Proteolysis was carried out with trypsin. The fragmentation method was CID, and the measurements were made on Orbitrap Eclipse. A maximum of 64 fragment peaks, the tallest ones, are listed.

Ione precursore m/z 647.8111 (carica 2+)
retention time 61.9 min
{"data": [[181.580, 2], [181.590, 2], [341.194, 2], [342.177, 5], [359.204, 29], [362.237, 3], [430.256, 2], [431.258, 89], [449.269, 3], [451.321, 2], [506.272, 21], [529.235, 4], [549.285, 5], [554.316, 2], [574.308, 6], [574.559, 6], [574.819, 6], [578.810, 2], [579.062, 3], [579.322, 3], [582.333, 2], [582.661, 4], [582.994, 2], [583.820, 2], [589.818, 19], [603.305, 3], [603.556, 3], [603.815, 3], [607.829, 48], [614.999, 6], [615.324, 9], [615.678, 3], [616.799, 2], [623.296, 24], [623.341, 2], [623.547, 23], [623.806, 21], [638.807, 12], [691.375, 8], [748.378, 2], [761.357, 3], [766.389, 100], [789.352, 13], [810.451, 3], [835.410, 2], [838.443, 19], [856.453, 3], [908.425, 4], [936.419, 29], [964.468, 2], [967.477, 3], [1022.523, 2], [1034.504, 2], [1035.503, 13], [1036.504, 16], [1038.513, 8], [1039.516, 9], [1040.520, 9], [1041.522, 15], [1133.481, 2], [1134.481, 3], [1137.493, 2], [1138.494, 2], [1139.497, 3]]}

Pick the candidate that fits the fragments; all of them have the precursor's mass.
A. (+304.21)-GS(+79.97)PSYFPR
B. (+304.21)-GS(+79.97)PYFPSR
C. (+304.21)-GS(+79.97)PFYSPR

Result: B, (+304.21)-GS(+79.97)PYFPSR. Series b and y, matched ions: 3 for A, 7 for B and 5 for C.

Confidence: firm, 99%
Annotated peaks:
341.194	y3-H2O
342.177	y3-NH3
359.204	y3
362.237	b1
431.258	b2-H3PO4
506.272	y4
529.235	b2
638.807	p-H2O++
691.375	b4-H3PO4
748.378	y6-H2O
761.357	a4
766.389	y6
789.352	b4
835.410	y7-H3PO4
838.443	b5-H3PO4
908.425	a5
936.419	b5
1022.523	b7-H3PO4